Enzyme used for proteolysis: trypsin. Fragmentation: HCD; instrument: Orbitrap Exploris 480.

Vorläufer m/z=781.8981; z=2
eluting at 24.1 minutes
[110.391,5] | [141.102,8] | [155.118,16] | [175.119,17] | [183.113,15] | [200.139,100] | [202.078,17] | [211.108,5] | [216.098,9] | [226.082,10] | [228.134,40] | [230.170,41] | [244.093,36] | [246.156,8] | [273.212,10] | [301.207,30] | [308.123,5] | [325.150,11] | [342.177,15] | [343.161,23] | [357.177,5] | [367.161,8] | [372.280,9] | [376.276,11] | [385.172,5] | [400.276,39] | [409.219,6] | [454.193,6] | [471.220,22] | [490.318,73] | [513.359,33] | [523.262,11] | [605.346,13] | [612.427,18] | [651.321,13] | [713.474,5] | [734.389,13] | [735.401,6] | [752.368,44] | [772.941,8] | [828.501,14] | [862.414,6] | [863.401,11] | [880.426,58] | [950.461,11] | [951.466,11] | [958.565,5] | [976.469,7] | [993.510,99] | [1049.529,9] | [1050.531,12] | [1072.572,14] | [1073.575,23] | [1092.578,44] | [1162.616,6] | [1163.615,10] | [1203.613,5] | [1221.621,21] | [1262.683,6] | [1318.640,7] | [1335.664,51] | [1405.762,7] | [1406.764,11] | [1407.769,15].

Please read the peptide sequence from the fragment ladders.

The precursor ion (m/z 781.8981, charge 2+) has a neutral mass of 1561.782 Da.

y ladder as read from the C-terminus, with water plus a proton (19.018) as the base:
y1 175.119: +156.101 = R
y2 246.156: +71.037 = A
y3 409.219: +163.063 = Y
y4 523.262: +114.043 = N
y5 651.321: +128.059 = Q
y6 752.368: +101.047 = T
y7 880.426: +128.058 = Q
y8 993.510: +113.084 = L/I
y9 1092.578: +99.068 = V
y10 1221.621: +129.043 = E
y11 1335.664: +114.043 = N
How far from the last y ion to MH+? 227.12 = a gap that could be A + R, or L/I + N, or Q + V

Stepping through the b ions from the N-terminus, beginning from a proton (1.007):
b2 228.134: +227.127 = a gap that could be A + R, or L/I + N, or Q + V
b3 342.177: +114.043 = N
b4 471.220: +129.043 = E

Reading, N- to C-terminus: <gap 227.127>NEVLQTQNYAR (unresolved stretches are given as masses). L = Leu or Ile.

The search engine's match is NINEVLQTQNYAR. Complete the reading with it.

Gap 227.127 -> NI (227.127)
The peptide's calculated mass is 1561.785 Da.

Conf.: 99%
What each peak is:
175.12 → y1
200.14 → a2
211.11 → b2-NH3
216.10 → int. NE-CO
226.08 → int. NE-H2O
228.13 → b2
244.09 → int. NE
246.16 → y2
325.15 → b3-NH3
342.18 → b3
343.16 → int. NEV
357.18 → int. INE
409.22 → y3
454.19 → b4-NH3
471.22 → b4
523.26 → y4
651.32 → y5
752.37 → y6
862.41 → y7-H2O
863.40 → y7-NH3
880.43 → y7
993.51 → y8
1092.58 → y9
1203.61 → y10-H2O
1221.62 → y10
1318.64 → y11-NH3
1335.66 → y11